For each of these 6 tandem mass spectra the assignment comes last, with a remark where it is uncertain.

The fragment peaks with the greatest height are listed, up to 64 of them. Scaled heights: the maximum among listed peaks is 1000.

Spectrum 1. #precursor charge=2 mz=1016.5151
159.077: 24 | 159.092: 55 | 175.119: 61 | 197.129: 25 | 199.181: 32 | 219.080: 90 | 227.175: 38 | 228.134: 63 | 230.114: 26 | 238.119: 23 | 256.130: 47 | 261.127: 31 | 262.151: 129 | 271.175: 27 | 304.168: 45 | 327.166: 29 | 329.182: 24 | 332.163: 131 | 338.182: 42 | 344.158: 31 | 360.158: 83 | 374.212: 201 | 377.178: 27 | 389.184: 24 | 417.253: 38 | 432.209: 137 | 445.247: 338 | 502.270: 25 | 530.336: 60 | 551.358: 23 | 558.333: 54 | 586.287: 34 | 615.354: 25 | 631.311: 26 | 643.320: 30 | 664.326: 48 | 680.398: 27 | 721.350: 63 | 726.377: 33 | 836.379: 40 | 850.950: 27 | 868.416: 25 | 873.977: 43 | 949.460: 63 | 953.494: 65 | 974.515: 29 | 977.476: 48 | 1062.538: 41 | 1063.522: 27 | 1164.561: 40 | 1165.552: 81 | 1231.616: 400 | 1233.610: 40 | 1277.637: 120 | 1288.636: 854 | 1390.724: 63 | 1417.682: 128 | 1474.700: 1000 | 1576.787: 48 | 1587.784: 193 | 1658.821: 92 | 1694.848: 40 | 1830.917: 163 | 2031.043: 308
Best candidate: LLM(+15.99)AIGEPELLD(+57.02)TSVDSR
Match confidence: likely, 70%
Assignments:
159.077: 24 ? | 159.092: 55 ? | 175.119: 61 y1 | 197.129: 25 ? | 199.181: 32 a2 | 219.080: 90 internal M(+15.99)A | 227.175: 38 b2 | 228.134: 63 ? | 230.114: 26 ? | 238.119: 23 ? | 256.130: 47 ? | 261.127: 31 internal LM(+15.99) | 262.151: 129 y2 | 271.175: 27 ? | 304.168: 45 ? | 327.166: 29 ? | 329.182: 24 ? | 332.163: 131 internal LM(+15.99)A | 338.182: 42 ? | 344.158: 31 ? | 360.158: 83 ? | 374.212: 201 b3 | 377.178: 27 y3 | 389.184: 24 internal M(+15.99)AIG | 417.253: 38 a4 | 432.209: 137 ? | 445.247: 338 b4 | 502.270: 25 ? | 530.336: 60 a5 | 551.358: 23 b6-CH4SO | 558.333: 54 b5 | 586.287: 34 ? | 615.354: 25 b6 | 631.311: 26 ? | 643.320: 30 ? | 664.326: 48 y6 | 680.398: 27 b7-CH4SO | 721.350: 63 ? | 726.377: 33 internal PELLD(+57.02)T | 836.379: 40 y7 | 850.950: 27 ? | 868.416: 25 ? | 873.977: 43 ? | 949.460: 63 y8 | 953.494: 65 ? | 974.515: 29 ? | 977.476: 48 ? | 1062.538: 41 y9 | 1063.522: 27 ? | 1164.561: 40 ? | 1165.552: 81 ? | 1231.616: 400 ? | 1233.610: 40 ? | 1277.637: 120 ? | 1288.636: 854 y11 | 1390.724: 63 ? | 1417.682: 128 y12 | 1474.700: 1000 y13 | 1576.787: 48 ? | 1587.784: 193 y14 | 1658.821: 92 y15 | 1694.848: 40 ? | 1830.917: 163 ? | 2031.043: 308 ?

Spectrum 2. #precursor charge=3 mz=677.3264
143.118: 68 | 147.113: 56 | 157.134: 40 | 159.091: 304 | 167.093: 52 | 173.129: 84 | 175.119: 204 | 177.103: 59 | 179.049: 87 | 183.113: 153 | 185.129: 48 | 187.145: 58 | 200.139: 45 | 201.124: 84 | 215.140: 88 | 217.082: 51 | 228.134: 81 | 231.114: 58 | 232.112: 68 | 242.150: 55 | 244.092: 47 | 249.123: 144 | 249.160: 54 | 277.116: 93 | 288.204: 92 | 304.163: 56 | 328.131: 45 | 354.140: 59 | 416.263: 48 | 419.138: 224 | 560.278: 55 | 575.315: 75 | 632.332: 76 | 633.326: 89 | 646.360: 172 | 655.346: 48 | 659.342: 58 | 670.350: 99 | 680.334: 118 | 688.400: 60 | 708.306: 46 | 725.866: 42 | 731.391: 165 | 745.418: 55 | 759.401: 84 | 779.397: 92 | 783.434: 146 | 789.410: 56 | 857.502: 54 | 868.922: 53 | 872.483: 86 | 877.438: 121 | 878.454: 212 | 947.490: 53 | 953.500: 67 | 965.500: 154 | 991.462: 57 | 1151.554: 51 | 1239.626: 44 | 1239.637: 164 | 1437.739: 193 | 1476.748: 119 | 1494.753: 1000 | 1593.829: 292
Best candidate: EFC(+57.02)VGPTH(+57.02)EEVITDLAR
Match confidence: unlikely, 25%
Alternatives: EFC(+57.02)VGPTHEE(+57.02)VITDLAR [unlikely, 15%]; EFC(+57.02)VGPTHE(+57.02)EVITDLAR [unlikely, 15%]; EFC(+57.02)VGPTHEEVITD(+57.02)LAR [unlikely, 5%]
Assignments under the best match:
143.118: 68 ? | 147.113: 56 ? | 157.134: 40 ? | 159.091: 304 ? | 167.093: 52 ? | 173.129: 84 ? | 175.119: 204 y1 | 177.103: 59 ? | 179.049: 87 ? | 183.113: 153 ? | 185.129: 48 ? | 187.145: 58 ? | 200.139: 45 ? | 201.124: 84 ? | 215.140: 88 ? | 217.082: 51 ? | 228.134: 81 ? | 231.114: 58 ? | 232.112: 68 ? | 242.150: 55 ? | 244.092: 47 ? | 249.123: 144 a2 | 249.160: 54 ? | 277.116: 93 b2 | 288.204: 92 ? | 304.163: 56 ? | 328.131: 45 ? | 354.140: 59 ? | 416.263: 48 ? | 419.138: 224 b3-H2O | 560.278: 55 ? | 575.315: 75 y5 | 632.332: 76 ? | 633.326: 89 ? | 646.360: 172 ? | 655.346: 48 ? | 659.342: 58 ? | 670.350: 99 ? | 680.334: 118 ? | 688.400: 60 y6 | 708.306: 46 ? | 725.866: 42 ? | 731.391: 165 ? | 745.418: 55 ? | 759.401: 84 ? | 779.397: 92 ? | 783.434: 146 ? | 789.410: 56 ? | 857.502: 54 ? | 868.922: 53 y15-NH3++ | 872.483: 86 ? | 877.438: 121 y15++ | 878.454: 212 ? | 947.490: 53 ? | 953.500: 67 ? | 965.500: 154 ? | 991.462: 57 ? | 1151.554: 51 ? | 1239.626: 44 ? | 1239.637: 164 y10 | 1437.739: 193 y12 | 1476.748: 119 y13-H2O | 1494.753: 1000 y13 | 1593.829: 292 y14

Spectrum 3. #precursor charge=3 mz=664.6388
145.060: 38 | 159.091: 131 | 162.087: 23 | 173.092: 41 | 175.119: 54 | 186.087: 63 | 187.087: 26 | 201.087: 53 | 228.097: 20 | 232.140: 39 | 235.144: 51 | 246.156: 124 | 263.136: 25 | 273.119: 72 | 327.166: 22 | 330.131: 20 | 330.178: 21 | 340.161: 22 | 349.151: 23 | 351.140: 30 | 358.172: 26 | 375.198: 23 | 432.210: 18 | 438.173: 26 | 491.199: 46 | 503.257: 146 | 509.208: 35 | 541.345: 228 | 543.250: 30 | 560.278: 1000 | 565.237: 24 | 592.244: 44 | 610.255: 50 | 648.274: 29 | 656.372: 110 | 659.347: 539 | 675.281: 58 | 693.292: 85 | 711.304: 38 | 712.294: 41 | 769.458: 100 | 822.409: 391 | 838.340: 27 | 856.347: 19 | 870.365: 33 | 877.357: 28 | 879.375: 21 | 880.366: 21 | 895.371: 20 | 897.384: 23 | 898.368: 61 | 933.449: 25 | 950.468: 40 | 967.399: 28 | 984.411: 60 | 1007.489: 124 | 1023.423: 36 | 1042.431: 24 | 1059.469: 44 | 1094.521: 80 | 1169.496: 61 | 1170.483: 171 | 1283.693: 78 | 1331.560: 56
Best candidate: SDVGK(+100.02)GHPEYYQDVAAR
Match confidence: possible, 40%
Assignments:
145.060: 38 ? | 159.091: 131 ? | 162.087: 23 ? | 173.092: 41 ? | 175.119: 54 y1 | 186.087: 63 ? | 187.087: 26 ? | 201.087: 53 ? | 228.097: 20 ? | 232.140: 39 ? | 235.144: 51 ? | 246.156: 124 y2 | 263.136: 25 ? | 273.119: 72 ? | 327.166: 22 ? | 330.131: 20 ? | 330.178: 21 y6++ | 340.161: 22 ? | 349.151: 23 ? | 351.140: 30 ? | 358.172: 26 ? | 375.198: 23 ? | 432.210: 18 ? | 438.173: 26 ? | 491.199: 46 ? | 503.257: 146 ? | 509.208: 35 ? | 541.345: 228 ? | 543.250: 30 ? | 560.278: 1000 ? | 565.237: 24 ? | 592.244: 44 ? | 610.255: 50 ? | 648.274: 29 ? | 656.372: 110 ? | 659.347: 539 y6 | 675.281: 58 ? | 693.292: 85 ? | 711.304: 38 ? | 712.294: 41 ? | 769.458: 100 ? | 822.409: 391 y7 | 838.340: 27 ? | 856.347: 19 ? | 870.365: 33 ? | 877.357: 28 ? | 879.375: 21 ? | 880.366: 21 ? | 895.371: 20 ? | 897.384: 23 ? | 898.368: 61 ? | 933.449: 25 ? | 950.468: 40 ? | 967.399: 28 ? | 984.411: 60 ? | 1007.489: 124 ? | 1023.423: 36 ? | 1042.431: 24 ? | 1059.469: 44 ? | 1094.521: 80 ? | 1169.496: 61 ? | 1170.483: 171 ? | 1283.693: 78 ? | 1331.560: 56 ?

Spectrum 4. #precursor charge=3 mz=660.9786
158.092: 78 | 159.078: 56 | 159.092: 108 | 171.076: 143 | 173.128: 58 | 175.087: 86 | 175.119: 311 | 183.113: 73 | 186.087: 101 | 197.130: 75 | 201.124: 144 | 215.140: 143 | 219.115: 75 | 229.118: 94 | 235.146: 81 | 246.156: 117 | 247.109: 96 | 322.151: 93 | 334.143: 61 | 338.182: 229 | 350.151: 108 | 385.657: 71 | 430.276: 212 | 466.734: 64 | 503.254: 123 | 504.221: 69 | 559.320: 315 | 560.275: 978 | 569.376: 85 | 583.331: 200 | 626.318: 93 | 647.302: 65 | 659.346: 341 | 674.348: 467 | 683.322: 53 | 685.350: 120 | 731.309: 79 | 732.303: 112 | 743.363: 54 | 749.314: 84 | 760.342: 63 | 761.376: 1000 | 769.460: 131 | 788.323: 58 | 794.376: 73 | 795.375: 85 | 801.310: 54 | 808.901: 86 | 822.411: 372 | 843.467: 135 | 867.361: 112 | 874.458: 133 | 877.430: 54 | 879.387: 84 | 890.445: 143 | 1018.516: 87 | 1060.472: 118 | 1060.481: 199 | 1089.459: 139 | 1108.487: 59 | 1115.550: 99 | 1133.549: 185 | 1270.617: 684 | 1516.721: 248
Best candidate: AGYGANSGAVDGSLSDEAALR
Match confidence: probable, 90%
Protein's organism: Pseudomonas aeruginosa
Order not fixed by the main ion series: A1-A9, G12-S13, A18-L20
Assignments:
158.092: 78 y1-NH3 | 159.078: 56 ? | 159.092: 108 ? | 171.076: 143 ? | 173.128: 58 ? | 175.087: 86 ? | 175.119: 311 y1 | 183.113: 73 ? | 186.087: 101 ? | 197.130: 75 ? | 201.124: 144 ? | 215.140: 143 ? | 219.115: 75 ? | 229.118: 94 ? | 235.146: 81 ? | 246.156: 117 ? | 247.109: 96 ? | 322.151: 93 ? | 334.143: 61 ? | 338.182: 229 ? | 350.151: 108 ? | 385.657: 71 ? | 430.276: 212 y4 | 466.734: 64 ? | 503.254: 123 ? | 504.221: 69 ? | 559.320: 315 y5 | 560.275: 978 ? | 569.376: 85 ? | 583.331: 200 ? | 626.318: 93 ? | 647.302: 65 ? | 659.346: 341 ? | 674.348: 467 y6 | 683.322: 53 ? | 685.350: 120 ? | 731.309: 79 b9-H2O | 732.303: 112 b9-NH3 | 743.363: 54 y7-H2O | 749.314: 84 b9 | 760.342: 63 ? | 761.376: 1000 y7 | 769.460: 131 ? | 788.323: 58 ? | 794.376: 73 ? | 795.375: 85 ? | 801.310: 54 ? | 808.901: 86 ? | 822.411: 372 ? | 843.467: 135 ? | 867.361: 112 ? | 874.458: 133 y8 | 877.430: 54 ? | 879.387: 84 ? | 890.445: 143 ? | 1018.516: 87 y10 | 1060.472: 118 ? | 1060.481: 199 ? | 1089.459: 139 b13-H2O | 1108.487: 59 ? | 1115.550: 99 y11-H2O | 1133.549: 185 y11 | 1270.617: 684 ? | 1516.721: 248 ?

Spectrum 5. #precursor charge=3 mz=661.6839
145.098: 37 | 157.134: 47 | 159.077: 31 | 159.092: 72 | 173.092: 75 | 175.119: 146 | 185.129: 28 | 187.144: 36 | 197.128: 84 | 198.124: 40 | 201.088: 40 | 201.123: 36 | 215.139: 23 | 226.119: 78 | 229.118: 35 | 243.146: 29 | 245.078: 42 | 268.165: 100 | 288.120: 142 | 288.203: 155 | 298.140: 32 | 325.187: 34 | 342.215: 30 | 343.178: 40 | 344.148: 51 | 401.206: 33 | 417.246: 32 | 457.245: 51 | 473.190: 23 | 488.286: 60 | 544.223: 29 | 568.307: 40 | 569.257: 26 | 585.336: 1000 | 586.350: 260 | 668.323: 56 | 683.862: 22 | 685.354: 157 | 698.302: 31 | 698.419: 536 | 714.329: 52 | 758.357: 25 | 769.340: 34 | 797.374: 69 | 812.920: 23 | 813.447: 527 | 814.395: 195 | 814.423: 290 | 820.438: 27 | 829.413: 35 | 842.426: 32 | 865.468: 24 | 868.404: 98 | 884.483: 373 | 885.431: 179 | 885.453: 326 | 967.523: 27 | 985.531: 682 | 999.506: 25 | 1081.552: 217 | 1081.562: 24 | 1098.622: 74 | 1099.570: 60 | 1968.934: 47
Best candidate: (+43.01)-KAVDEVEALTADLPAELR
Match confidence: probable, 85%
Alternatives: K(+43.01)AVDEVEALTADLPAELR [unlikely, 5%]
Protein's organism: Pseudomonas aeruginosa
Order not fixed by the main ion series: K1-A2, E5-V6
Assignments under the best match:
145.098: 37 internal TA-CO | 157.134: 47 internal AL-CO | 159.077: 31 ? | 159.092: 72 ? | 173.092: 75 internal TA | 175.119: 146 y1 | 185.129: 28 internal AL | 187.144: 36 internal LT-CO | 197.128: 84 internal LT-H2O | 198.124: 40 ? | 201.088: 40 internal EA | 201.123: 36 internal EV-CO | 215.139: 23 internal LT | 226.119: 78 b2-NH3 | 229.118: 35 internal EV | 243.146: 29 b2 | 245.078: 42 internal DE | 268.165: 100 ? | 288.120: 142 internal TAD | 288.203: 155 y2 | 298.140: 32 internal PAE | 325.187: 34 b3-NH3 | 342.215: 30 b3 | 343.178: 40 b6++ | 344.148: 51 internal VDE | 401.206: 33 internal LTAD | 417.246: 32 y3 | 457.245: 51 b4 | 473.190: 23 internal DEVE | 488.286: 60 y4 | 544.223: 29 ? | 568.307: 40 y5-NH3 | 569.257: 26 b5-NH3 | 585.336: 1000 y5 | 586.350: 260 ? | 668.323: 56 b6-NH3 | 683.862: 22 ? | 685.354: 157 b6 | 698.302: 31 ? | 698.419: 536 y6 | 714.329: 52 ? | 758.357: 25 ? | 769.340: 34 ? | 797.374: 69 b7-NH3 | 812.920: 23 ? | 813.447: 527 y7 | 814.395: 195 b7 | 814.423: 290 ? | 820.438: 27 ? | 829.413: 35 ? | 842.426: 32 ? | 865.468: 24 ? | 868.404: 98 b8-NH3 | 884.483: 373 y8 | 885.431: 179 b8 | 885.453: 326 ? | 967.523: 27 y9-H2O | 985.531: 682 y9 | 999.506: 25 ? | 1081.552: 217 b10-H2O | 1081.562: 24 ? | 1098.622: 74 y10 | 1099.570: 60 b10 | 1968.934: 47 ?

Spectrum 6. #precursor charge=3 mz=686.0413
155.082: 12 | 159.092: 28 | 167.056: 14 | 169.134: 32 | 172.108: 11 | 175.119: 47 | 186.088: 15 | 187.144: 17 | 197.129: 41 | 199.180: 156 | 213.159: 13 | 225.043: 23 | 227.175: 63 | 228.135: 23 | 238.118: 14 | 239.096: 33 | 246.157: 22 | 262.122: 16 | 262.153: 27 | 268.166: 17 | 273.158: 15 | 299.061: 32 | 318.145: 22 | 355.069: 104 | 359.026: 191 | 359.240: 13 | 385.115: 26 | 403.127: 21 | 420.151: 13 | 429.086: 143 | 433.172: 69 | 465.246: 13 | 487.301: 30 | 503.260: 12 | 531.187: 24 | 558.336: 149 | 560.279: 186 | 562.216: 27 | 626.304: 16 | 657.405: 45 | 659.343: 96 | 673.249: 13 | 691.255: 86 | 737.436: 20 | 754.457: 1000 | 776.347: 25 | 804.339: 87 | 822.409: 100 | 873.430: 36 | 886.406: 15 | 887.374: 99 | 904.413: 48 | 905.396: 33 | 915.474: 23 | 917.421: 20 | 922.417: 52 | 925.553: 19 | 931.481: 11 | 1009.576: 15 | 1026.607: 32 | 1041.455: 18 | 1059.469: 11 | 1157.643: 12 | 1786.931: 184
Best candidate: ILPGYDEELTK(+43.01)PVAQALR
Match confidence: probable, 90%
Protein's organism: Pseudomonas aeruginosa
Order not fixed by the main ion series: P3-D6, A16-L17
Assignments:
155.082: 12 internal PG | 159.092: 28 ? | 167.056: 14 ? | 169.134: 32 internal PV-CO | 172.108: 11 ? | 175.119: 47 y1 | 186.088: 15 ? | 187.144: 17 ? | 197.129: 41 internal PV | 199.180: 156 a2 | 213.159: 13 ? | 225.043: 23 ? | 227.175: 63 b2 | 228.135: 23 ? | 238.118: 14 ? | 239.096: 33 ? | 246.157: 22 ? | 262.122: 16 ? | 262.153: 27 ? | 268.166: 17 internal LPG | 273.158: 15 internal TK(+43.01) | 299.061: 32 ? | 318.145: 22 internal PGY | 355.069: 104 ? | 359.026: 191 ? | 359.240: 13 y3 | 385.115: 26 ? | 403.127: 21 ? | 420.151: 13 ? | 429.086: 143 ? | 433.172: 69 internal PGYD | 465.246: 13 ? | 487.301: 30 y4 | 503.260: 12 ? | 531.187: 24 ? | 558.336: 149 y5 | 560.279: 186 ? | 562.216: 27 internal PGYDE | 626.304: 16 ? | 657.405: 45 y6 | 659.343: 96 b6 | 673.249: 13 ? | 691.255: 86 internal PGYDEE | 737.436: 20 y7-NH3 | 754.457: 1000 y7 | 776.347: 25 ? | 804.339: 87 ? | 822.409: 100 ? | 873.430: 36 ? | 886.406: 15 ? | 887.374: 99 ? | 904.413: 48 ? | 905.396: 33 ? | 915.474: 23 y16++ | 917.421: 20 b8 | 922.417: 52 ? | 925.553: 19 y8 | 931.481: 11 ? | 1009.576: 15 y9-NH3 | 1026.607: 32 y9 | 1041.455: 18 ? | 1059.469: 11 ? | 1157.643: 12 ? | 1786.931: 184 ?

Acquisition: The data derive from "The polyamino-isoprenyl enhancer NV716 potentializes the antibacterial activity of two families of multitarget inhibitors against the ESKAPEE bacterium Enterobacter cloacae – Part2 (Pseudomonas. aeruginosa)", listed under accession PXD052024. The material is from Pseudomonas aeruginosa BWHPSA046. The peptides result from digestion with trypsin. Acquired on Q Exactive Plus. Multiply charged fragments may be listed at their singly charged m/z, since the data were charge-deconvoluted.